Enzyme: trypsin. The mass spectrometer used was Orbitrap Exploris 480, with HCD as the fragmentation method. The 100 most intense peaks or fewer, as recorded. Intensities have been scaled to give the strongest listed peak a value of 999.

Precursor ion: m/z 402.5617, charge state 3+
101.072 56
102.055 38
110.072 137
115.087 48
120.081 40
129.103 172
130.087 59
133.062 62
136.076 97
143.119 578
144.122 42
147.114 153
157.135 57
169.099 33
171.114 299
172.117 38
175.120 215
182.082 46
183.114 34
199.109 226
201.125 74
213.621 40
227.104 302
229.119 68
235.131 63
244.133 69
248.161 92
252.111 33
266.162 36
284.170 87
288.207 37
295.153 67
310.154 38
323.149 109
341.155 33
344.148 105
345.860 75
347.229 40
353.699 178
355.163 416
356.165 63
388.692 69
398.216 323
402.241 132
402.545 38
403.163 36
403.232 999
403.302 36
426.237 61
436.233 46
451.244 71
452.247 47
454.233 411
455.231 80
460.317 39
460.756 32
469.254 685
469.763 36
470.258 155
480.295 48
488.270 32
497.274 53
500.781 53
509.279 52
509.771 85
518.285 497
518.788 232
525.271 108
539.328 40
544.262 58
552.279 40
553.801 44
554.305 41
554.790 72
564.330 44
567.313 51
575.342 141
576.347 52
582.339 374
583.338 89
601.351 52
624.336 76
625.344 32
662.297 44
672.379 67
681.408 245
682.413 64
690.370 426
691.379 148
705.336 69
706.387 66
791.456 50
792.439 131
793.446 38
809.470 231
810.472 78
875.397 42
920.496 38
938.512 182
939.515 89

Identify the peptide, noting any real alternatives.
VAPEQVLAGGHK
Estimated probability: 0.99

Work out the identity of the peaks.
469.254 (y5); 143.119 (a2); 518.285 (y10(2+)); 355.163 (PEQ internal); 454.233 (PEQV internal); 582.339 (y6); 398.216 (y4); 227.104 (PE internal); 171.114 (b2); 681.408 (y7); 518.788 (y10(2+) iso1); 809.470 (y8); 199.109 (PE-CO internal); 938.512 (y9); 129.103 (y1-H2O); 470.258 (y5 iso1); 147.114 (y1); 110.072 (imm(H)); 792.439 (y8-NH3); 323.149 (AGGH internal); 525.271 (b5); 939.515 (y9 iso1); 583.338 (y6 iso1); 284.170 (y2); 509.771 (y10-NH3(2+)); 810.472 (y8 iso1); 624.336 (b6); 345.860 (y10(3+)); 682.413 (y7 iso1); 235.131 (y5(2+)); 356.165 (PEQ internal iso1); 130.087 (y1-NH3); 101.072 (imm(Q)); 497.274 (a5); 509.279 (y10-H2O(2+)); 567.313 (PEQVL internal); 553.801 (y11(2+)); 144.122 (a2 iso1); 554.305 (y11(2+) iso1); 793.446 (y8-NH3 iso1); 920.496 (y9-H2O); 172.117 (b2 iso1); 102.055 (imm(E)); 469.763 (y9(2+)); 266.162 (y2-H2O); 252.111 (GGH internal); 169.099 (AP internal); 625.344 (b6 iso1); 460.756 (y9-H2O(2+))